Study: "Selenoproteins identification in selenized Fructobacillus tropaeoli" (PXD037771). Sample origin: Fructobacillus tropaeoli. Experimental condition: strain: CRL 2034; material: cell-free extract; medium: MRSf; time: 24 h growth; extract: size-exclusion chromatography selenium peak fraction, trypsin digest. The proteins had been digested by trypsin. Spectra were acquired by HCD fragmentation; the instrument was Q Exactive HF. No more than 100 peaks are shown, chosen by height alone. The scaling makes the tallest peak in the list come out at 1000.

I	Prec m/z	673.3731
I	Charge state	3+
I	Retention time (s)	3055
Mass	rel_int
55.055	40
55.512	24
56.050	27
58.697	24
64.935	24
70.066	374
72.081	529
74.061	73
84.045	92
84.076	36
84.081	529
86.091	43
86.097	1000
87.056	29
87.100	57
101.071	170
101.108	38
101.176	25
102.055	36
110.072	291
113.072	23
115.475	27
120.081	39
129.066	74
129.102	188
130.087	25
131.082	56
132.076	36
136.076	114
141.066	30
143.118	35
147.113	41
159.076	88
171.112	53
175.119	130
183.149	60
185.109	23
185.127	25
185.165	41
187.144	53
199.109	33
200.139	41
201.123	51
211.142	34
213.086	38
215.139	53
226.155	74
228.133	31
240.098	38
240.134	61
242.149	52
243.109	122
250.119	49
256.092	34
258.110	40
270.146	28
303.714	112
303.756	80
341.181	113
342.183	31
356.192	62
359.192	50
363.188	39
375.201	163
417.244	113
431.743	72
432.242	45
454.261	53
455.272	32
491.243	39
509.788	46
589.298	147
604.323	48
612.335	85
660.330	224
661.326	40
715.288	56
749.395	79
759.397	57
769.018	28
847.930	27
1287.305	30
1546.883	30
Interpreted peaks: y1 +R at 175.119 | y3 +LE at 417.244 | y5 +GD at 589.298 | y6 +A at 660.330 | y7 +V at 759.397 | b2 +KP at 226.155 | b3 +D at 341.181 | b4 +L at 454.261 | b6 +SA at 612.335 | b7 +H at 749.395 | b7^2+ at 375.201 | b8^2+ +L at 431.743 | b10^2+ +VG at 509.788 | a1 at 101.108 | internal-AG at 129.066 | internal-SA-28 at 131.082 | internal-SA-18 at 141.066 | internal-GL-28 at 143.118 | internal-SA at 159.076 | internal-GL at 171.112 | internal-QV-28 at 200.139 | internal-LS at 201.123 | internal-PD at 213.086 | internal-QV at 228.133 | internal-LQ at 242.149 | internal-QVAG at 356.192 | P immonium at 70.066 | V immonium at 72.081 | E-18 immonium at 84.045 | K-17 immonium at 84.081 | L/I immonium at 86.097 | Q immonium at 101.071 | E immonium at 102.055 | H immonium at 110.072 | L/I immonium iso1 at 87.100 | b3 iso1 at 342.183 | b8^2+ iso1 at 432.242
Possible identities:
1) KPDLSAHLVGLQVAGDLER, very strong, 99%
Formula: C88H148N26O28
Monoisotopic mass: 2017.0956 Da
Taxon: Fructobacillus tropaeoli